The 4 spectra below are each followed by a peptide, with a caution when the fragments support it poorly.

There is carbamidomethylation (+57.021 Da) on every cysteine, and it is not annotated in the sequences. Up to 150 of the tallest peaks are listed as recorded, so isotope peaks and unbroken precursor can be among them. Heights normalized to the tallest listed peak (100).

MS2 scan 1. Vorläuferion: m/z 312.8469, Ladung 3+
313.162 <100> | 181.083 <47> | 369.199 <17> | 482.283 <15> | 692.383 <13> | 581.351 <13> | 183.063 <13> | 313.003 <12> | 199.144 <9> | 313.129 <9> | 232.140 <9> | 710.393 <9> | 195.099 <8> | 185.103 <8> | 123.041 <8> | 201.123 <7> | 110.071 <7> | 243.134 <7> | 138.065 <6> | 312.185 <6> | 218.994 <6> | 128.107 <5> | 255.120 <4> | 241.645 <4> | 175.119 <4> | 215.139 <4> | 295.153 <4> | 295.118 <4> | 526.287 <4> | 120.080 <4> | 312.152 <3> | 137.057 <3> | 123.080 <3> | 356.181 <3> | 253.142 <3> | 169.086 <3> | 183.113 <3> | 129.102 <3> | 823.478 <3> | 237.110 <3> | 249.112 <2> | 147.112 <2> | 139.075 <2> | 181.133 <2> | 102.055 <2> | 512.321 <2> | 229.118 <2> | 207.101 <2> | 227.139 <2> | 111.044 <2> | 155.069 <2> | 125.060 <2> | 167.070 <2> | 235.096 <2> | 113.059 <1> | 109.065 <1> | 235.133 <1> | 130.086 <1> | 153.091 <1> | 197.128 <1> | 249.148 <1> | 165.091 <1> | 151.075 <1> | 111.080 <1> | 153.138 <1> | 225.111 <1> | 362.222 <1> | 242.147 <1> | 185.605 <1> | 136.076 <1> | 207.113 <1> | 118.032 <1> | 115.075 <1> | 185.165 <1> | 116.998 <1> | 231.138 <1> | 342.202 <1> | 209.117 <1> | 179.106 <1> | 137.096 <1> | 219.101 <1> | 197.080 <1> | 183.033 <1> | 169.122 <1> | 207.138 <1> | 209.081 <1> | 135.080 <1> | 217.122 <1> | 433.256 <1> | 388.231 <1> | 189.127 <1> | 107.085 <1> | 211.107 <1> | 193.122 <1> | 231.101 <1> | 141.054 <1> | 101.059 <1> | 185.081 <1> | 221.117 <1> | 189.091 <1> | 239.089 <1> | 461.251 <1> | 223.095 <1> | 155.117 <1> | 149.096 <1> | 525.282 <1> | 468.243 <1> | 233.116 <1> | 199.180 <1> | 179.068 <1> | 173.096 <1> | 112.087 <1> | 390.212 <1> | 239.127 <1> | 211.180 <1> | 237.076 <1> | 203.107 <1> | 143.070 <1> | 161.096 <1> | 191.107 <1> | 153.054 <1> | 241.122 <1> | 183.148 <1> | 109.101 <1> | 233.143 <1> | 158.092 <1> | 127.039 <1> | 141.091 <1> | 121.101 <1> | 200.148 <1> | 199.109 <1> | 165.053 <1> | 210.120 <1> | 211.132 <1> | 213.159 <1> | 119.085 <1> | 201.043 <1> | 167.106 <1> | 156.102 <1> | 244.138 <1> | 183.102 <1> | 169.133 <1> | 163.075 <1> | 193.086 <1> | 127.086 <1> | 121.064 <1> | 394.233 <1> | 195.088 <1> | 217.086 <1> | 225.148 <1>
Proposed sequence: (+42.01)-ALEVIHGR - 85%
Ion assignments: 102.055: E immonium | 110.071: H immonium | 112.087: R-NH3 immonium | 158.092: y1-NH3 | 175.119: y1 | 185.103: y3^2 | 185.605: y3^2 13C | 199.144: a2 | 200.148: a2 13C | 227.139: b2 | 232.140: y2 | 233.143: y2 13C | 241.645: y4^2 | 242.147: y4^2 13C | 342.202: int. LEV | 356.181: b3 | 369.199: y3 | 482.283: y4 | 581.351: y5 | 692.383: y6-H2O | 710.393: y6 | 823.478: y7

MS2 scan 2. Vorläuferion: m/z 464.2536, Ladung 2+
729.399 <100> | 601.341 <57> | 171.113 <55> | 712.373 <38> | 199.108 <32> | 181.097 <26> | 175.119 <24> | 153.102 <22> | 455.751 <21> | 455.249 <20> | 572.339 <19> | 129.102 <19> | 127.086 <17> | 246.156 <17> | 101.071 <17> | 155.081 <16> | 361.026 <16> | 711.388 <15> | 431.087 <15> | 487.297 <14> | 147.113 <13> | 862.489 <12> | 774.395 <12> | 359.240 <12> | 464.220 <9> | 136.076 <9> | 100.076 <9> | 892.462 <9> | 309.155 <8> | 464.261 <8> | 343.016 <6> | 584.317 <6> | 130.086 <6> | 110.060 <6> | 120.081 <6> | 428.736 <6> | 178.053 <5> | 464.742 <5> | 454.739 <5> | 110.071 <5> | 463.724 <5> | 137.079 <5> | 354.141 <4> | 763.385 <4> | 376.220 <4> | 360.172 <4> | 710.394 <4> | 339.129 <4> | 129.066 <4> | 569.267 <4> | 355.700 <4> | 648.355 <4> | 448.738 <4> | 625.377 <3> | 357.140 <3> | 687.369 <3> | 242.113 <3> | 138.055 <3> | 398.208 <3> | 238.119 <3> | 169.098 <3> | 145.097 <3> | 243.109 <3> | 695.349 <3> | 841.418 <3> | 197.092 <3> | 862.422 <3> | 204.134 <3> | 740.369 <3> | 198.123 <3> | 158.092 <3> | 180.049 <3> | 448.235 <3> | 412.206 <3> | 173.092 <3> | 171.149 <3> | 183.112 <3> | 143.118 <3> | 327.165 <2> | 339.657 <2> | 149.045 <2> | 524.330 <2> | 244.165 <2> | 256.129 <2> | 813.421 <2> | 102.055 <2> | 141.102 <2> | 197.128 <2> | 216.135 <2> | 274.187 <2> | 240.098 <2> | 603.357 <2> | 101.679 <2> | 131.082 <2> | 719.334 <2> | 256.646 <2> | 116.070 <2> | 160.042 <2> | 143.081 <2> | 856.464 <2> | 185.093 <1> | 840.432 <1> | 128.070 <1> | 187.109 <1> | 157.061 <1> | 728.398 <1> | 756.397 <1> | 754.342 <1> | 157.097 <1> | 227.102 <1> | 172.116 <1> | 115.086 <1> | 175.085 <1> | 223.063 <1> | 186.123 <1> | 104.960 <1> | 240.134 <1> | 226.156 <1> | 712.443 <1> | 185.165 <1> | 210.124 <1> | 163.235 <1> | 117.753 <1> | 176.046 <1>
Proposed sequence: not identified

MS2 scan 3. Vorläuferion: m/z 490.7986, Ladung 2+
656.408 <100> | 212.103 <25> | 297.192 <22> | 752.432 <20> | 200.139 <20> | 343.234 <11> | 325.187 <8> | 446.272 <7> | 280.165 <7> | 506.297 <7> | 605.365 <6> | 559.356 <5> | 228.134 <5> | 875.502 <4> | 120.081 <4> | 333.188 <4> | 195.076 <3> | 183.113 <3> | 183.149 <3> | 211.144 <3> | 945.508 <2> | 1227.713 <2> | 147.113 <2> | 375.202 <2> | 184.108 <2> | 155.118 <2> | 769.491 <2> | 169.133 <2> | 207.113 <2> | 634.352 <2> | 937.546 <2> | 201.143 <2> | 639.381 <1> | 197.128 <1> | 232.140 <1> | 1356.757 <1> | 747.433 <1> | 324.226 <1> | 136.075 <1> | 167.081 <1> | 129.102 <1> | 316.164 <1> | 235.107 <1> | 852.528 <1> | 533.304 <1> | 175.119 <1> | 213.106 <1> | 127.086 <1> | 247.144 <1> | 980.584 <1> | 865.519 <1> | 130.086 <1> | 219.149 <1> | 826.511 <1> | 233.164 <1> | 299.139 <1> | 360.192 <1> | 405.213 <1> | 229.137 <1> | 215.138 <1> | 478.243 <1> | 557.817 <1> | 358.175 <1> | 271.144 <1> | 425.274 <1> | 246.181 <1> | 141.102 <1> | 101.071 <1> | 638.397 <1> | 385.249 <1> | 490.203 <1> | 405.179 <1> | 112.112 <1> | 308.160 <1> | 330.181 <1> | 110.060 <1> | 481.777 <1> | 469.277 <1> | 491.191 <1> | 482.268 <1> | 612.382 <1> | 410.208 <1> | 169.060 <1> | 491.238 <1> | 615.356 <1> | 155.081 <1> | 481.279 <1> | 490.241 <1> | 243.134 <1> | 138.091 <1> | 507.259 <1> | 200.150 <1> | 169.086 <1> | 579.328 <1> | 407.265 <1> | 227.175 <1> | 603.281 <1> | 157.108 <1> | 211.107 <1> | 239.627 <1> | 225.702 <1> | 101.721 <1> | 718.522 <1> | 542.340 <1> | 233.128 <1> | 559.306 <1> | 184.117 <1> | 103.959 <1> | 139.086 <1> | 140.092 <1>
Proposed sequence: (+26.02)-QGIPLITGR - 90%
Ion assignments: 101.071: Q immonium | 127.086: a1 | 155.081: b1 | 157.108: y1-H2O | 175.119: y1 | 183.149: int. IP-CO | 184.108: a2 | 195.076: b2-NH3 | 197.128: int. IT-H2O | 211.144: int. IP | 212.103: b2 | 213.106: b2 13C | 215.138: int. IT | 227.175: int. LI | 232.140: y2 | 297.192: a3 | 308.160: b3-NH3 | 316.164: y3-NH3 | 324.226: int. IPL | 325.187: b3 | 333.188: y3 | 385.249: y7^2 | 405.213: b4-NH3 | 425.274: int. PLIT | 446.272: y4 | 559.356: y5 | 638.397: y6-H2O | 639.381: y6-NH3 | 656.408: y6 | 769.491: y7 | 826.511: y8 | 980.584: prec

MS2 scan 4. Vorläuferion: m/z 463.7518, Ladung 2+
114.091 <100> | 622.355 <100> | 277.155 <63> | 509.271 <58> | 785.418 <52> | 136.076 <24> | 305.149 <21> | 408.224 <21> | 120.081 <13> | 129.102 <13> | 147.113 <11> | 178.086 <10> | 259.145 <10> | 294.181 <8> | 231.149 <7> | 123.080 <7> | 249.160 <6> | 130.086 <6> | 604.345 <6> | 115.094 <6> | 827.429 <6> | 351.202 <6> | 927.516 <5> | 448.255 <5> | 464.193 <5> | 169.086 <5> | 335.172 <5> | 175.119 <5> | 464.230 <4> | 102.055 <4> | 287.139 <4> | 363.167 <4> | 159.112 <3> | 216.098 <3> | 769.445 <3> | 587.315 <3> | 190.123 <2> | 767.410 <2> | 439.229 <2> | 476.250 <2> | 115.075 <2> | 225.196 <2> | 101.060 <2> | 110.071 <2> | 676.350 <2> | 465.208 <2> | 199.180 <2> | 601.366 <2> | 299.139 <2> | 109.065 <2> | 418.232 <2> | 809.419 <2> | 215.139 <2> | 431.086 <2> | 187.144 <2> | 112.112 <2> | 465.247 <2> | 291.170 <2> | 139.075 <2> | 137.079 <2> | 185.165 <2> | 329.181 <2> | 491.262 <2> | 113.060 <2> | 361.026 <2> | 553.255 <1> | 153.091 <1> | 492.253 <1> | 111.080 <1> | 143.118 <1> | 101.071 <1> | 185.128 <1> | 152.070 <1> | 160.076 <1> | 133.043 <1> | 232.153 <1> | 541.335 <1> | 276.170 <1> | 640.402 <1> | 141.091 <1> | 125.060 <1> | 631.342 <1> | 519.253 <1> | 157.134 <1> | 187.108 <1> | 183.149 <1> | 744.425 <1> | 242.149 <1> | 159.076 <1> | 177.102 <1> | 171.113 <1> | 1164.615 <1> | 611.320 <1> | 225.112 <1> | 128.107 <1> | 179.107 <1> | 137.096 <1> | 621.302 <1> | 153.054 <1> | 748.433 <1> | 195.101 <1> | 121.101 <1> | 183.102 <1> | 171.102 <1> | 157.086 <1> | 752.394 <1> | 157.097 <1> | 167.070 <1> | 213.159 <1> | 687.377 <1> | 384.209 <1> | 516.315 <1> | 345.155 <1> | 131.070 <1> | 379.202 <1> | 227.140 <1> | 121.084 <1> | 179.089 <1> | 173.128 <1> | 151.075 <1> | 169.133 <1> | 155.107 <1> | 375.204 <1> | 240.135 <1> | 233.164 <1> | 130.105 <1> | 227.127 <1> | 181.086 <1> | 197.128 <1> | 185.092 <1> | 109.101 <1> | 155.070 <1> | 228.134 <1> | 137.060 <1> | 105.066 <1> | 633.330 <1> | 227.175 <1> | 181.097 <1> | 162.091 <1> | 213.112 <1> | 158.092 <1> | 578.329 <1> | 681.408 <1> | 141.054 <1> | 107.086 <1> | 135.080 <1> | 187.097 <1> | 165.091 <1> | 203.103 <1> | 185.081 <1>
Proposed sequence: (+42.01)-VYLTGGFK - 75%
Ion assignments: 114.091: a1 | 115.094: a1 13C | 120.081: F immonium | 121.084: F immonium 13C | 129.102: y1-H2O | 130.086: y1-NH3 | 130.105: y1-H2O 13C | 136.076: Y immonium | 137.079: Y immonium 13C | 147.113: y1 | 159.076: int. TG | 187.144: int. LT-CO | 197.128: int. LT-H2O | 215.139: int. LT | 216.098: int. TGG | 276.170: y2-H2O | 277.155: a2 | 287.139: b2-H2O | 294.181: y2 | 305.149: b2 | 329.181: int. LTGG | 351.202: y3 | 363.167: int. TGGF | 384.209: y7-H2O^2 | 408.224: y4 | 418.232: b3 | 491.262: y5-H2O | 509.271: y5 | 604.345: y6-H2O | 622.355: y6 | 767.410: y7-H2O | 785.418: y7

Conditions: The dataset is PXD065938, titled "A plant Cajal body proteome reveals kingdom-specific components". The sample originates from Nicotiana benthamiana. The peptides come from proteins digested with trypsin. The peak lists were processed by MaxQuant, which moves fragments of known charge to their 1+ m/z.